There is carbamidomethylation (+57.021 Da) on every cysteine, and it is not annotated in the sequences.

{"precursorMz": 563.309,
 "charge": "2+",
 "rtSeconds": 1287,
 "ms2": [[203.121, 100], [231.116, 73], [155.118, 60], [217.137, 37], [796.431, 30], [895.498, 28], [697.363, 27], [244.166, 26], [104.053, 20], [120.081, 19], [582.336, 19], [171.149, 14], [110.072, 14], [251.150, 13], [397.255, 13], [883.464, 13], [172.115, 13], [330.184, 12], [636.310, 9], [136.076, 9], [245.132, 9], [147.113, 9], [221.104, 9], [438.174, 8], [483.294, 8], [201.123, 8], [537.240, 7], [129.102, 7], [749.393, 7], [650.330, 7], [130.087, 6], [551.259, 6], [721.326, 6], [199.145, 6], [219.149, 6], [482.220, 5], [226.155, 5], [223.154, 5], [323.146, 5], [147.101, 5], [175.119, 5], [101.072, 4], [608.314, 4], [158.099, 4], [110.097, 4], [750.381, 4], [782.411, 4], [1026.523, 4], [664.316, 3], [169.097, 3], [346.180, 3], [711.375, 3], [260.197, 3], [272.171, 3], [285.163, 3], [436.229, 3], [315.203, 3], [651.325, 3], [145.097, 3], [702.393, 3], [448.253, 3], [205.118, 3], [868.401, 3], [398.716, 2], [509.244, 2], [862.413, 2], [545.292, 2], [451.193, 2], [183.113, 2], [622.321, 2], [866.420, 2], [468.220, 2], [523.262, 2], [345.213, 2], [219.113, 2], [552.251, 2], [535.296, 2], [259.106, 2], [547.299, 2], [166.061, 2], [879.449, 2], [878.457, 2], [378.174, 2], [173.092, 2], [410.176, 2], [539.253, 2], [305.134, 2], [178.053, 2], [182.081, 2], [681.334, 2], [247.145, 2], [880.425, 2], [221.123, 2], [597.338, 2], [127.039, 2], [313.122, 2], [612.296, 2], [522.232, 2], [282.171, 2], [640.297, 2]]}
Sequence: VMVVDGQHIK
Confidence in the match: 0.99
Modified residues: none; Theoretical neutral mass: 1124.6012 Da; Order not shown by the fragments: V1-M2, G6-Q7
Fragment matches: {"imm(Q)": 101.072, "imm(M)": 104.053, "imm(H)": 110.072, "y1-H2O": 129.102, "y1-NH3": 130.087, "y1": 147.113, "int VV-CO": 171.149, "int VV": 199.145, "a2": 203.121, "int HI-CO": 223.154, "b2": 231.116, "int HI": 251.150, "y2": 260.197, "int GQH": 323.146, "b3": 330.184, "y3": 397.255, "y7++": 398.716, "int GQHI": 436.229, "int DGQH": 438.174, "y8++": 448.253, "y5": 582.336, "y6": 697.363, "y7": 796.431, "b8": 866.420, "y8": 895.498}
Another precursor seems to contribute: MLTANNPAAPK [z=2] - y2 244.166, b2 245.132, y3 315.203, b3 346.180, y5 483.294, y6 597.338, y7 711.375, y8 782.411, y9 883.464

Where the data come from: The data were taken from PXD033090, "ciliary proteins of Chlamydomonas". Organism of origin: Chlamydomonas reinhardtii. Sample details: strain: 21gr (CC-1690, mt+); genotype: wild type; material: cilia. Enzyme used for proteolysis: trypsin. Setup: Q Exactive HF, HCD.